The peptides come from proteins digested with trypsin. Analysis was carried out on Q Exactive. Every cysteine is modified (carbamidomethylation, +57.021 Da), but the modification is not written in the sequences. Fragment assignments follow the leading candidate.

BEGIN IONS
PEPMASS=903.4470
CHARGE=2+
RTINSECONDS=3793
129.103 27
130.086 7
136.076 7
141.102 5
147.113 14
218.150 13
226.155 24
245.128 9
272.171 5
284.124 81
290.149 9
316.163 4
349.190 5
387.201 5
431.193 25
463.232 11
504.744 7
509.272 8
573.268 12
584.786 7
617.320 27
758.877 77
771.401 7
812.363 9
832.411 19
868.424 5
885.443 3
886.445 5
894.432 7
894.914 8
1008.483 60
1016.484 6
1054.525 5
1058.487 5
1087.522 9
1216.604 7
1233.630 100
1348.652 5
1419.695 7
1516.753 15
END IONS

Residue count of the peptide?
A total of 17 residues.

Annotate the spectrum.
129.10 is y1-H2O; 130.09 is y1-NH3; 147.11 is y1; 218.15 is y2; 226.16 is PK internal; 245.13 is FP internal; 284.12 is PAD internal; 290.15 is b3; 316.16 is AFP internal; 349.19 is y3; 387.20 is b4; 431.19 is FPAD internal; 463.23 is y4; 504.74 is y9++; 509.27 is PADPK internal; 573.27 is b6; 617.32 is y11++; 758.88 is y14++; 812.36 is y7; 832.41 is y15++; 894.43 is precursor-H2O++; 1008.48 is y9; 1216.60 is y11-NH3; 1233.63 is y11; 1348.65 is y12; 1419.70 is y13; 1516.75 is y14

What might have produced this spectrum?
AAFPADPKPVSFDNMAK (very high)

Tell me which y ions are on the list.
y1, y2, y3, y4, y7, y9, y11, y12, y13, y14 and y15.

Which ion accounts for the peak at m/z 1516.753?
What appears at m/z 1516.753 is y14, namely the last 14 residues (PADPKPVSFDNMAK), charge 1+.

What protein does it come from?
Cytochrome-c peroxidase (F7D13_15315, A0ABX6EKG8, Methylocystis rosea), residues 161 to 177 (other genes whose proteins hold it: 1).